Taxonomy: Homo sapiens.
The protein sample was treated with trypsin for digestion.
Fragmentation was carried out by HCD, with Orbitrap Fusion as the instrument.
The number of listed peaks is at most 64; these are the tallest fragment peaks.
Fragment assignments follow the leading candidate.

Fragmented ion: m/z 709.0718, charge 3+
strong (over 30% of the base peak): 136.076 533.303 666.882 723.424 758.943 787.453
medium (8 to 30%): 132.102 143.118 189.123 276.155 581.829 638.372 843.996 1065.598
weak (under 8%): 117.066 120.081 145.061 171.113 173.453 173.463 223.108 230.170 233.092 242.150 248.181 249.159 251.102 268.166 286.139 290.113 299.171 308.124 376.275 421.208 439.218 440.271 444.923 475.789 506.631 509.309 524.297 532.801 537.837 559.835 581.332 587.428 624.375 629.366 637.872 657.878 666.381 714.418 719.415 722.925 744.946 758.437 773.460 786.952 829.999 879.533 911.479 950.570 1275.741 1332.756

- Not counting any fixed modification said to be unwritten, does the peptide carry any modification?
  Yes, the peptide has a TMT 6/10/11-plex tag on the N-terminus and a TMT 6/10/11-plex tag on K1.

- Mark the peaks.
  y1 +I (132.102), y2 +G (189.123), y3 +S (276.155), y4 +Y (439.218), b1 +(+229.16)-K(+229.16) (587.428), b3 +YE (879.533), b3^2 (440.271), b4 +A (950.570), b4^2 (475.789), b5 +D (1065.598), b5^2 (533.303), b6^2 +P (581.829), b7 +I (1275.741), b7^2 (638.372), b8 +G (1332.756), b8^2 (666.882), b9^2 +I (723.424), b10^2 +A (758.943), b11^2 +G (787.453), b12^2 +L (843.996), y2-H2O (171.113), y4-H2O (421.208), b5-H2O^2 (524.297), b7-H2O^2 (629.366), b8-H2O^2 (657.878), b9-H2O^2 (714.418), int SG-CO (117.066), int SG (145.061), int YS-CO (223.108), int YS-H2O (233.092), int GIA (242.150), int YS (251.102), int PIG (268.166), int YSG-H2O (290.113), int GIAG (299.171), int YSG (308.124), int PIGIAG (509.309), imm Y (136.076), tag ion (230.170)

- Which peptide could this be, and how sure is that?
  {"(+229.16)-K(+229.16)YEADPIGIAGLYSGI": 0.99}

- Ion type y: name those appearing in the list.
  y1, y2, y3 and y4.

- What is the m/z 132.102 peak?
  For m/z 132.102, the assignment is y1: the last residue (I), charge 1+.